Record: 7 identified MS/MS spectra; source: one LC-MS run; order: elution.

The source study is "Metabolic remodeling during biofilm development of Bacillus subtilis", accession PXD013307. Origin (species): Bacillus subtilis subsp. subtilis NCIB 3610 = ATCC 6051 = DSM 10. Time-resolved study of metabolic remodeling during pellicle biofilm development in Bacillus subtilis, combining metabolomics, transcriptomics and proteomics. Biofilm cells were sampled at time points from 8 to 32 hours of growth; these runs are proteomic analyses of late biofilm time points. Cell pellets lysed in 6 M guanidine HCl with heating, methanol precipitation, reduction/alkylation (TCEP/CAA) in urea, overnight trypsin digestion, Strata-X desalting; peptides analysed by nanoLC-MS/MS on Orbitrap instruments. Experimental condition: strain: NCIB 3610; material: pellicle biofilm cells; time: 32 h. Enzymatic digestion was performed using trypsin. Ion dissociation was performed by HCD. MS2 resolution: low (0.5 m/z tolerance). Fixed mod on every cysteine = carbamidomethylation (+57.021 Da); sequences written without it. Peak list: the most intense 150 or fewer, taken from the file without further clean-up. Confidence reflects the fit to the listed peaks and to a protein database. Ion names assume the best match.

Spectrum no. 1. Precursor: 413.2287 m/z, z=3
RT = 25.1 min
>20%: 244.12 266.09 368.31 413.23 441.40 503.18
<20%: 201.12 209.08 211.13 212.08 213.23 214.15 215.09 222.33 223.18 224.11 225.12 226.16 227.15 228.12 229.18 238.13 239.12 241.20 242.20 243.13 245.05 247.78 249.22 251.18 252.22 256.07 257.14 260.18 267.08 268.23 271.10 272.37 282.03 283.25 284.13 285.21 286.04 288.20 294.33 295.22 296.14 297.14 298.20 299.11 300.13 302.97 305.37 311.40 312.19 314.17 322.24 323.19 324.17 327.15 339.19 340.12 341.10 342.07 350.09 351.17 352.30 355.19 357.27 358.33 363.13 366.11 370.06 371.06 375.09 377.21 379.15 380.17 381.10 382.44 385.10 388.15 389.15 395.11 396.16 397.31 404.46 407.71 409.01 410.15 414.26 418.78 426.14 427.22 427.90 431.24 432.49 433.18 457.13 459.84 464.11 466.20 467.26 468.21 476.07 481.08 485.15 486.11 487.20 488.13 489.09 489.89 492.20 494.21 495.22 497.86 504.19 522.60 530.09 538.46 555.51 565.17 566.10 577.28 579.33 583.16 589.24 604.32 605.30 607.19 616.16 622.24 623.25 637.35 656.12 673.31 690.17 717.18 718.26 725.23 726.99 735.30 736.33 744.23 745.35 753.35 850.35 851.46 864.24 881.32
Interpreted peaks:
ion	m/z
y2	244.12
y4 2+	247.78
b2	260.18
y5 2+	283.25
y3	357.27
y3 M+1	358.33
y7 2+	368.31
b3	388.15
b8 2+	441.40
y9 2+	489.89
y4	494.21
b4	503.18
b4 M+1	504.19
y10 2+	555.51
y6	622.24
y6 M+1	623.25
b6	673.31
y7	735.30
y7 M+1	736.33
b7	744.23
b7 M+1	745.35
y8	850.35
b8	881.32
Call: KMQDLGAHIPK (firm)
Backbone bonds with an ion: 9 of 10
Organism: Bacillus subtilis

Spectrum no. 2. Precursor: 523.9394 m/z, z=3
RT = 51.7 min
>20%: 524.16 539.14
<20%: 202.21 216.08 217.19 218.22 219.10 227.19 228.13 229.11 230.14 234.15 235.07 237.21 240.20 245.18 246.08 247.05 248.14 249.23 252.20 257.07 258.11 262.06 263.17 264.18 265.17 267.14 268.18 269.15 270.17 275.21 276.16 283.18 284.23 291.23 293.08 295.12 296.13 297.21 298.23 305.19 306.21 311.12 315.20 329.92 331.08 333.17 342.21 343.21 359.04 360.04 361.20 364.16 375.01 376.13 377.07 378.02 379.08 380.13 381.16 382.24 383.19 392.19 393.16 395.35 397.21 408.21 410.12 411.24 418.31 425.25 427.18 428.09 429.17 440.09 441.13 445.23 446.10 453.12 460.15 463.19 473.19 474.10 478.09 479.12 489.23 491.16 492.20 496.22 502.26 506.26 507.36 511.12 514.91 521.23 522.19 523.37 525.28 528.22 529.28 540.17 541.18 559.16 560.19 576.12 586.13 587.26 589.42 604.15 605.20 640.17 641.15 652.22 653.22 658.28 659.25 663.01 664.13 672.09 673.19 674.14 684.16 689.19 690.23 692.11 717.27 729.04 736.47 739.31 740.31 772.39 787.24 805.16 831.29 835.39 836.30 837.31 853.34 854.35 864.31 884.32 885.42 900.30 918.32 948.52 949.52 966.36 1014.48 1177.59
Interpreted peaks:
ion	m/z
b2	227.19
y2-H2O	257.07
y2-NH3	258.11
y4 2+	270.17
y2	275.21
b3	342.21
y3	376.13
y3 M+1	377.07
b4	473.19
b4 M+1	474.10
y4-H2O	521.23
y4	539.14
y4 M+1	540.17
b5	604.15
b5 M+1	605.20
y5	652.22
y5 M+1	653.22
b6	717.27
y6	739.31
y6 M+1	740.31
b7	831.29
y7	853.34
y7 M+1	854.35
b8	918.32
y8	966.36
Call: LLDMMINSIYTQK (firm)
Backbone bonds with an ion: 10 of 12
Organism: Bacillus subtilis

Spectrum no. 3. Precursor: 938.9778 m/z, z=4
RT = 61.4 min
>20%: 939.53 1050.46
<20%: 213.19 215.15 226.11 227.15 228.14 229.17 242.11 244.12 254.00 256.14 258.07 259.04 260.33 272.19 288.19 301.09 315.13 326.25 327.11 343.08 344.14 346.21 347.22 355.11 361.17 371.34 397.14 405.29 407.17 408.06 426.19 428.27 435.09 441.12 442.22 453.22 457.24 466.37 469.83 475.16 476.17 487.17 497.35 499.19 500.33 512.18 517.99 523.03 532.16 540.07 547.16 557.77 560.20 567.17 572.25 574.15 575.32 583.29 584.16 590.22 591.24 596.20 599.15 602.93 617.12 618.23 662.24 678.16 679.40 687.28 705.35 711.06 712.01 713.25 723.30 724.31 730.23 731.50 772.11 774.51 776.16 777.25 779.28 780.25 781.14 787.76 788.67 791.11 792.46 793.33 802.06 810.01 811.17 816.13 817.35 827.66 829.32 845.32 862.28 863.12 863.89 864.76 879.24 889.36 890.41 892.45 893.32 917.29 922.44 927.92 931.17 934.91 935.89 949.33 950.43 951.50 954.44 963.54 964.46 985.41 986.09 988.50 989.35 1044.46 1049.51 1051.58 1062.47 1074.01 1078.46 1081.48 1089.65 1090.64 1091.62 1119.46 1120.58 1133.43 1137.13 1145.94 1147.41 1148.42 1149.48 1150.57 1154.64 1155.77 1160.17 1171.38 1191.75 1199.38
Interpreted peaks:
ion	m/z
b2	244.12
y3	347.22
b3	407.17
b9 2+	475.16
y5	590.22
y5 M+1	591.24
b6	678.16
y6	705.35
y7	776.16
b8	862.28
y8	889.36
b9	949.33
b18 2+	950.43
b19 2+	986.09
y9	988.50
y29 3+ or b29-H2O 3+	1049.51
b10	1062.47
y10	1119.46
b11	1133.43
y20 2+	1154.64
Call: KDYEAALASLAALKEPIDAYFDHTMVIADNESLK (firm)
Backbone bonds with an ion: 17 of 33
Organism: Bacillus subtilis

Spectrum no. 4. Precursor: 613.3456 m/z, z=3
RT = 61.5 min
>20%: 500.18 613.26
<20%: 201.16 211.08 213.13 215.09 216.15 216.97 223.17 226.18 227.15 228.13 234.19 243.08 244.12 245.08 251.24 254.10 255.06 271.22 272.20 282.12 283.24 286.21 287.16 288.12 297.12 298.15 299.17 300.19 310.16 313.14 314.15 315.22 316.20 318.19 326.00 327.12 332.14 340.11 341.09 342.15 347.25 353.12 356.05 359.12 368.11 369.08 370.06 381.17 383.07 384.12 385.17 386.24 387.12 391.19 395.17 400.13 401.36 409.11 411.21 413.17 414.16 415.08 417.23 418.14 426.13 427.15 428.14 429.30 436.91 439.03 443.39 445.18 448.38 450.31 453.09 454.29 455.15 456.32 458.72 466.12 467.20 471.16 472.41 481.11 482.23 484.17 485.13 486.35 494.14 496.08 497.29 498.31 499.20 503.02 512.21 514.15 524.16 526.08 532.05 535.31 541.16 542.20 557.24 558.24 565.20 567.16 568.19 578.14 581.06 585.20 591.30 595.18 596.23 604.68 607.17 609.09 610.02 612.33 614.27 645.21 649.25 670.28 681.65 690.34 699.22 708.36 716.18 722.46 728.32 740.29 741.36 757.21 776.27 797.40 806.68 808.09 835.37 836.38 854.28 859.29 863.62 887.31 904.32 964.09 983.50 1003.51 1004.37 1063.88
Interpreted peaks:
ion	m/z
b2	227.15
y2	234.19
a3	298.15
y3	347.25
b7	722.46
y7	776.27
y15 2+	806.68
b8	835.37
y8	904.32
y9	1003.51
Call: LIVDGHSIVQMLNALSK (firm)
Backbone bonds with an ion: 7 of 16
Organism: Bacillus subtilis

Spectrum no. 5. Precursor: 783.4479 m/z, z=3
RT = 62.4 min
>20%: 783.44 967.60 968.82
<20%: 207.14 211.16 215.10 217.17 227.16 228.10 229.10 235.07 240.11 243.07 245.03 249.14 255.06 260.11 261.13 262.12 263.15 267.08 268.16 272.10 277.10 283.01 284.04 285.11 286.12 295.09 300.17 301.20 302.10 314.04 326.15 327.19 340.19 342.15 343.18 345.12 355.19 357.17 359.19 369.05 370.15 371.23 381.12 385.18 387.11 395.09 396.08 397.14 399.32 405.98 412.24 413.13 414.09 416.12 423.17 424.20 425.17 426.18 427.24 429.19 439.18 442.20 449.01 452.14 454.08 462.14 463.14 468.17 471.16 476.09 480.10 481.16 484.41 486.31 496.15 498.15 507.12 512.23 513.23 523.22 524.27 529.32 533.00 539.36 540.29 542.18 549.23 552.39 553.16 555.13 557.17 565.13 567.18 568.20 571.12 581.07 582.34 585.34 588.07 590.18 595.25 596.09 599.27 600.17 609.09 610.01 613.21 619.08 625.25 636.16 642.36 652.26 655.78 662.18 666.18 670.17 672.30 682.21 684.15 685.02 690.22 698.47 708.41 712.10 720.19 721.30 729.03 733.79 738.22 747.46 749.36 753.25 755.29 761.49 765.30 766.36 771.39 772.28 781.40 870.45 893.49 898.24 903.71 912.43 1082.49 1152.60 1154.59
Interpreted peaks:
ion	m/z
y2	260.11
b3	286.12
y3	359.19
y9 2+	484.41
y5	529.32
b6	585.34
y6	642.36
y13 2+	690.22
b8-H2O	765.30
b8-H2O M+1	766.36
y7	771.39
y7 M+1	772.28
y8	870.45
y9	967.60
b10	1082.49
y11	1152.60
Call: TSPLGEVVWINGQPVEIIGVLK (firm)
Backbone bonds with an ion: 12 of 21
Organism: Bacillus subtilis

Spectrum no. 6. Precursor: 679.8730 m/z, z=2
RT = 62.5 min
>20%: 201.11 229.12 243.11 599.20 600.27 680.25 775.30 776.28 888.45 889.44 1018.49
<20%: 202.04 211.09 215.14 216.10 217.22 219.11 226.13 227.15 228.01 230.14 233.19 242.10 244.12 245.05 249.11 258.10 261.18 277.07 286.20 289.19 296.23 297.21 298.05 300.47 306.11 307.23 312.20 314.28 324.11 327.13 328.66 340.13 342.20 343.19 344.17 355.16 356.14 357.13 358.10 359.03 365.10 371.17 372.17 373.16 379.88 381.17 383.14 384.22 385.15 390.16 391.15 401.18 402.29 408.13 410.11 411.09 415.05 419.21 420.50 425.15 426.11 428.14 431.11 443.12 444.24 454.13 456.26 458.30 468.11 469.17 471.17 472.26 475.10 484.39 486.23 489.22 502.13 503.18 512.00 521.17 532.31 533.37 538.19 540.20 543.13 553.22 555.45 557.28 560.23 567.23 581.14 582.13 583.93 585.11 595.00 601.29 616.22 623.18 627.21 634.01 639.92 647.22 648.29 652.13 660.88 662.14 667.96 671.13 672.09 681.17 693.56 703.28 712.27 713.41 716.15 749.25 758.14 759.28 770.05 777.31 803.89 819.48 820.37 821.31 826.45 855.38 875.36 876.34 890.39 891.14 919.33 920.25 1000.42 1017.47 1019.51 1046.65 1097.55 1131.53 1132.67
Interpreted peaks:
ion	m/z
a2	201.11
b2-H2O	211.09
b2	229.12
y2	306.11
b3	342.20
y3-H2O	401.18
y3-H2O M+1	402.29
y3	419.21
b4	471.17
y4	532.31
y5	647.22
b6	712.27
y6	775.30
y7	888.45
y8-NH3	1000.42
y8	1017.47
Call: DLLEIQDLIMR (firm)
Backbone bonds with an ion: 8 of 10
Organism: Bacillus subtilis

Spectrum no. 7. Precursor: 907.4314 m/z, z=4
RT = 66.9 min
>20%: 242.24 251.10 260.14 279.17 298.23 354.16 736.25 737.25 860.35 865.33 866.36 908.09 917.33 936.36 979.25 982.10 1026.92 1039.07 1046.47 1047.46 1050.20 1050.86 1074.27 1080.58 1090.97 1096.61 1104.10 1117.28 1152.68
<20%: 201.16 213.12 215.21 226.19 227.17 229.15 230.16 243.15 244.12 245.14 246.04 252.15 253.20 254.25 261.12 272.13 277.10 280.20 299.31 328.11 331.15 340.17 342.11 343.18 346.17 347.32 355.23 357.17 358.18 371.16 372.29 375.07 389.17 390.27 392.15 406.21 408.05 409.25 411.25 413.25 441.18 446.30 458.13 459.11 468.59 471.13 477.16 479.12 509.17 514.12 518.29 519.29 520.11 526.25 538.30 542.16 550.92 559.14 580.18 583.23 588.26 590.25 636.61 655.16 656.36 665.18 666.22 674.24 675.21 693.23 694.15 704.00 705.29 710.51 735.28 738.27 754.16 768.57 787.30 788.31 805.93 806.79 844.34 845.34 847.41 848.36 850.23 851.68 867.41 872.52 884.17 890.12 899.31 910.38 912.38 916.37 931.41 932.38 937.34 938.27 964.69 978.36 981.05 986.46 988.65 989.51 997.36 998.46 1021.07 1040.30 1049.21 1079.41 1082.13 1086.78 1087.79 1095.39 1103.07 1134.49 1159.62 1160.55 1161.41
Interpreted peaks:
ion	m/z
b2	226.19
b3	354.16
y3	390.27
y4	519.29
b5	580.18
y7	910.38
b8 or y23 3+	936.36
y8	997.36
y8 M+1	998.46
y18 2+	1103.07
y9	1134.49
y19 2+	1159.62
Call: PQQPEIQDIYPLSFMQEGMLFHSLYDEQSR (good)
Backbone bonds with an ion: 10 of 29
Organism: Bacillus subtilis